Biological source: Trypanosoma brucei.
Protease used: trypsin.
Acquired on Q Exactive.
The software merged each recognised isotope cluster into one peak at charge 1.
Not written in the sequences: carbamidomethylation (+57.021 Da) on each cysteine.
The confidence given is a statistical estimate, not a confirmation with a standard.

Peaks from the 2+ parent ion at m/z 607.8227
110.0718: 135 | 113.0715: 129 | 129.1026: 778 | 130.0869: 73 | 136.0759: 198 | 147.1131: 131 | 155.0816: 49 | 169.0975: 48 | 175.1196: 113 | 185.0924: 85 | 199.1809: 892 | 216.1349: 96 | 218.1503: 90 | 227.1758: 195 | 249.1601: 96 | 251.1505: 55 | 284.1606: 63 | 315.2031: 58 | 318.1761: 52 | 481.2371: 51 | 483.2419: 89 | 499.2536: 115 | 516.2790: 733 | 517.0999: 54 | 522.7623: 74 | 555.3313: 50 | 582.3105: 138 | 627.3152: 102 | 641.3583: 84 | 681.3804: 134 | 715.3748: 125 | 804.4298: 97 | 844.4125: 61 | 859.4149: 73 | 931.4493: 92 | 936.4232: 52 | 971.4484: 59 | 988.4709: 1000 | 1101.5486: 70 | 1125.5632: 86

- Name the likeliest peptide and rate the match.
  IIGSEAQPTGNK 0.99

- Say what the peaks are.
  147.1131 (y1), 318.1761 (y3), 516.2790 (y5), 715.3748 (y7), 844.4125 (y8), 931.4493 (y9), 988.4709 (y10), 1101.5486 (y11), 227.1758 (b2), 129.1026 (y1-H2O), 130.0869 (y1-NH3), 499.2536 (y5-NH3), 627.3152 (y6-NH3), 971.4484 (y10-NH3), 199.1809 (a2)

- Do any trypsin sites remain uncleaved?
  Zero.

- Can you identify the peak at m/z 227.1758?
  You are looking at b2 at m/z 227.1758, which corresponds to the first 2 residues (II), charge 1+.